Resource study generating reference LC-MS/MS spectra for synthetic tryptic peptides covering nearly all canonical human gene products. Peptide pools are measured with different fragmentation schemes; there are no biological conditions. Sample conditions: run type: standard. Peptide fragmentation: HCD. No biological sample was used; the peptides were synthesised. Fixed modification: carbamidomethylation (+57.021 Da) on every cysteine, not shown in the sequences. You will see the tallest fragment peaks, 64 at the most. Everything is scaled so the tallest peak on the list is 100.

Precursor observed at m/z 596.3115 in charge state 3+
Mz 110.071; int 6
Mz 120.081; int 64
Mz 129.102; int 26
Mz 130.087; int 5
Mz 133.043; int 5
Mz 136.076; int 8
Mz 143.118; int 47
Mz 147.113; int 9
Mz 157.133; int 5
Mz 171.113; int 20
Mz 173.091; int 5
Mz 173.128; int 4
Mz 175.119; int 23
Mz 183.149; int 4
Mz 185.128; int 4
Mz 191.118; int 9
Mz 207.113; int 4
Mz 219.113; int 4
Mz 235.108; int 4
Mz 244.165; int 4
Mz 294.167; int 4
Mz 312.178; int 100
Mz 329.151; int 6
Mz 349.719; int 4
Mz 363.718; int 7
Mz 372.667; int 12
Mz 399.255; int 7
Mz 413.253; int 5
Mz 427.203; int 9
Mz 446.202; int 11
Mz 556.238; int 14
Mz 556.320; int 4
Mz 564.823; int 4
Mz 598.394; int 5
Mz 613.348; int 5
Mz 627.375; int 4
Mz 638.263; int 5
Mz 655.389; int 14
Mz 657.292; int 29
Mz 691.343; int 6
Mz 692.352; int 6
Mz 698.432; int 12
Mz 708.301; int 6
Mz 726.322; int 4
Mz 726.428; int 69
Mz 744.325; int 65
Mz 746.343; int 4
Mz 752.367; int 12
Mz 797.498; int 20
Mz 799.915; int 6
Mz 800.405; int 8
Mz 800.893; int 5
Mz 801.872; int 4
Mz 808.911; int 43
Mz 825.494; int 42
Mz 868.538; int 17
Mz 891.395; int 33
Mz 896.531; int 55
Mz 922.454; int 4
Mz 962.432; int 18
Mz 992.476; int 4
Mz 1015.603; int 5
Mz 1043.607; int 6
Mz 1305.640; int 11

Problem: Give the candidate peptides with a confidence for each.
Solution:
1. AVLSRAGAVAFSTEDHR	99%

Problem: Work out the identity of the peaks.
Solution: immonium H at 110.071, immonium F at 120.081, a2 at 143.118, b2 at 171.113, y1 at 175.119, internal AF-CO at 191.118, internal FS-CO at 207.113, internal AF at 219.113, internal FS at 235.108, y2-H2O at 294.167, y2 at 312.178, y5++ at 329.151, b8++ at 363.718, y6++ at 372.667, b9++ at 413.253, y3 at 427.203, y7++ at 446.202, b7 at 655.389, y5 at 657.292, a8 at 698.432, y6-H2O at 726.322, b8 at 726.428, y6 at 744.325, y14++ at 752.367, a9 at 797.498, y15++ at 808.911, b9 at 825.494, a10 at 868.538, y7 at 891.395, b10 at 896.531, y8 at 962.432, a11 at 1015.603, b11 at 1043.607